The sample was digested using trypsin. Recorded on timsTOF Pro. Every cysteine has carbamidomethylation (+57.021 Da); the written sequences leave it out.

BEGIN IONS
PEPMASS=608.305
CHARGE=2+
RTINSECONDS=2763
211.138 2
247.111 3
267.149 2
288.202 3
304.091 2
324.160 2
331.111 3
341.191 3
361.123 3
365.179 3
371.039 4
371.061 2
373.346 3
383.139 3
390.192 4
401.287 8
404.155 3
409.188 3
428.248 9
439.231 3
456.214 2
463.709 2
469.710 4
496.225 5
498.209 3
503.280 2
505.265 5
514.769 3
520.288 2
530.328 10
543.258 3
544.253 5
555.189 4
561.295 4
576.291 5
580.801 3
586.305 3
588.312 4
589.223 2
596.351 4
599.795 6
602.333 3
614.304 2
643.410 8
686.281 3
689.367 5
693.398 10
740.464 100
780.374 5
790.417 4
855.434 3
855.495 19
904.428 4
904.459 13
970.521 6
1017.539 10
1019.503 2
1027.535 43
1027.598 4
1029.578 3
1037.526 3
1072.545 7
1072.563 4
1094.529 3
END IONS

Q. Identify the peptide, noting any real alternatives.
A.
* GMGDDPLEILR (99%)

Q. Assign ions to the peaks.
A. 288.202 = y2 | 401.287 = y3 | 530.328 = y4 | 643.410 = y5 | 740.464 = y6 | 855.495 = y7 | 428.248 = y7++ | 970.521 = y8 | 1027.535 = y9 | 361.123 = b4 | 686.281 = b7 | 505.265 = y9-H2O++ | 555.189 = b6-H2O | 599.795 = prec-NH3++

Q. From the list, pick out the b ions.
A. b4 and b7.

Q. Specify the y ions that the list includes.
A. y2, y3, y4, y5, y6, y7, y8 and y9.

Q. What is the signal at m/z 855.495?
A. What appears at m/z 855.495 is y7, namely the last 7 residues (DPLEILR), charge 1+.

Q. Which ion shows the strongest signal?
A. Peak at m/z 740.464, assigned y6: the last 6 residues (PLEILR), charge 1+.